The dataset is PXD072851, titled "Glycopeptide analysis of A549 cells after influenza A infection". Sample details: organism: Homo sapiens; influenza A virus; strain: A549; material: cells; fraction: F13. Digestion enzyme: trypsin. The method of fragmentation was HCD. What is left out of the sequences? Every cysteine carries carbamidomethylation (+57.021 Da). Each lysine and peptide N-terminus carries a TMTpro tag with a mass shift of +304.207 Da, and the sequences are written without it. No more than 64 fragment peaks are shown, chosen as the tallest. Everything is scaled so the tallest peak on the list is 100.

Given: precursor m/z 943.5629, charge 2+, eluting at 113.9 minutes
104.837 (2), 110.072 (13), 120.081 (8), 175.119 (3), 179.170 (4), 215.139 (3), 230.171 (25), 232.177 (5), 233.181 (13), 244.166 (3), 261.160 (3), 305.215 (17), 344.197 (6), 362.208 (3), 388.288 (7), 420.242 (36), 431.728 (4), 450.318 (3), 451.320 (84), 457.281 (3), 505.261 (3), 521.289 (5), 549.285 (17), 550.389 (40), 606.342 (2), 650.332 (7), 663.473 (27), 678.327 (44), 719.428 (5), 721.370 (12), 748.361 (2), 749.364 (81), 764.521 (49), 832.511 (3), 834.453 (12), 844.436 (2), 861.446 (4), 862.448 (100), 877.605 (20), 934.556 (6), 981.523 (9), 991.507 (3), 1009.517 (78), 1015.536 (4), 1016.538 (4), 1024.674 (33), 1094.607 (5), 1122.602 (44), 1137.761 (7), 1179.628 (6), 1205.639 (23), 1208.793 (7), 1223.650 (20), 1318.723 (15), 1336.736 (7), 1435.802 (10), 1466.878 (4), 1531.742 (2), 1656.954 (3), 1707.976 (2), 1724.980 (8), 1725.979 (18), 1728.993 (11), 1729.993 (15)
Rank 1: DEEAIFITLVK
Estimated probability: 0.99
Mods: only the fixed ones; Calculated mass: 1885.1058 Da; Error: +2.9 ppm; Explained intensity: 83%; Bond coverage: 10 of 10; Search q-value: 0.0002; Stretches of unproven order: none
Peaks accounted for:
imm(F): 120.081
IT internal: 215.139
IF internal: 261.160
cleaved tag: 305.215
FIT-18 internal: 344.197
FIT internal: 362.208
b1: 420.242
y1: 451.320
a2: 521.289
b2: 549.285
y2: 550.389
a3: 650.332
y3: 663.473
b3: 678.327
a4: 721.370
b4: 749.364
y4: 764.521
a5: 834.453
b5-18: 844.436
b5: 862.448
y5: 877.605
precursor-18^2: 934.556
a6: 981.523
b6-18: 991.507
b6: 1009.517
y6: 1024.674
a7: 1094.607
b7: 1122.602
y7: 1137.761
b8-18: 1205.639
y8: 1208.793
b8: 1223.650
b9-18: 1318.723
b9: 1336.736
b10: 1435.802
y10: 1466.878